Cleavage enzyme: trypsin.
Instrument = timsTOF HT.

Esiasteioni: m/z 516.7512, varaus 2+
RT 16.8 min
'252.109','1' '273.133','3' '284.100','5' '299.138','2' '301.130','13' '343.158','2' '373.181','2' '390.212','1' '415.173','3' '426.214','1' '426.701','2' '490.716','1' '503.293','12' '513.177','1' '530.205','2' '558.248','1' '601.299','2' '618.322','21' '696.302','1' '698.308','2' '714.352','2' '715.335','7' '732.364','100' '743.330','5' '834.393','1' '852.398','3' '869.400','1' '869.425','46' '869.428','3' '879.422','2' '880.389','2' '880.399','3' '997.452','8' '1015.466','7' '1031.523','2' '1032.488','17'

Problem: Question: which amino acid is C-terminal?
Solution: Arginine (R).

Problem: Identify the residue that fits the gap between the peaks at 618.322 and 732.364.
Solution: A gap of 114.042 fits asparagine (N), residue mass 114.043.

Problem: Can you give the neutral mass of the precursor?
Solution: Using (m/z − 1.00728) × 2, the mass is 1031.488 Da.

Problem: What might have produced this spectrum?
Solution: YHNDLNTR (prob. 0.99)

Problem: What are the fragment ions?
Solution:
ion	m/z
y6	732.364
y7	869.425
y5	618.322
prec	1032.488
b2	301.130
y4	503.293
y6-NH3	715.335
a2	273.133
y7-NH3	852.398
b3	415.173
b4	530.205
y7-NH3 2+	426.701
y6-H2O	714.352
y5-NH3	601.299
y3-NH3	373.181
b4-NH3	513.177
y3	390.212
y7-H2O 2+	426.214
internal HN	252.109

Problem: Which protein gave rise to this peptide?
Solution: Sugar kinase (D1631_14410, A0A3M7TIB9), residues 86 to 93; number of other genes with the same peptide: 1.

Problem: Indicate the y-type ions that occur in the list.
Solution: y3, y4, y5, y6 and y7.

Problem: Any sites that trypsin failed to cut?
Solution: None present.